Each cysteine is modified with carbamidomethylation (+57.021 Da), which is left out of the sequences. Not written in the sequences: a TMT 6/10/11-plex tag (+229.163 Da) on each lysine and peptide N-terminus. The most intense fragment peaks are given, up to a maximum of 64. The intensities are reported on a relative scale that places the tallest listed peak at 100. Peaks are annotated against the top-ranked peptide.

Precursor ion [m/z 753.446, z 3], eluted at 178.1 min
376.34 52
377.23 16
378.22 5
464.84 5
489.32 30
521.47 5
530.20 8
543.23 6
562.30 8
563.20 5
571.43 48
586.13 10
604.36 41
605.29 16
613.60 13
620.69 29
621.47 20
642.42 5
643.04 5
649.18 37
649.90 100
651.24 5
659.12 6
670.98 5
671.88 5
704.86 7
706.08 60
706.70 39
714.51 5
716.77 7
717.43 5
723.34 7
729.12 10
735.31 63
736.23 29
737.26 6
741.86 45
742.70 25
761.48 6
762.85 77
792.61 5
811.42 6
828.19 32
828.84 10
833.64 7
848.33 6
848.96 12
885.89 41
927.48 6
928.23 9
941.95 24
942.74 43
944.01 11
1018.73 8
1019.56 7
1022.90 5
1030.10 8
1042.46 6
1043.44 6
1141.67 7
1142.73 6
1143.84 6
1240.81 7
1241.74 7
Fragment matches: 376.34: y1 | 489.32: y2 | 604.36: y3 | 735.31: y4 | 1018.73: y7 | 613.60: b4 | 927.48: b7 | 1042.46: b8 | 1141.67: b9 | 571.43: b9++ | 1240.81: b10 | 620.69: b10++ | 649.18: b11++ | 706.08: b12++ | 762.85: b13++ | 828.19: b14++ | 885.89: b15++ | 941.95: b16++ | 717.43: y4-H2O | 811.42: b6-NH3 | 562.30: b9-H2O++ | 377.23: y1 13C | 605.29: y3 13C | 736.23: y4 13C
Peptide call: NGVLQSVDVVGLLMDIK [99%]
Molecular formula: C95[13C]8H178N22[15N]2O29S | Intensity explained: 57% | Bonds covered: 11 of 16 | Source protein: Uncharacterized protein (PAPYR_1802, A0ABQ8US66) | Position in protein: 4408-4424 | Taxon: Paratrimastix pyriformis | Neutral mass: 2257.316 Da | Order not shown by the fragments: N1-L4, Q5-V7

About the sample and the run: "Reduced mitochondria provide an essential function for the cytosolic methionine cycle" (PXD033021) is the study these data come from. This sample is of Paratrimastix pyriformis origin. Conditions of this sample: material: cells; tmt channels: differential centrifugation subcellular fractions (LOPIT). The digesting enzyme was trypsin. The instrument was Orbitrap Fusion, and the fragmentation method was CID. Fragments were measured at unit resolution, so match them within 0.5 m/z.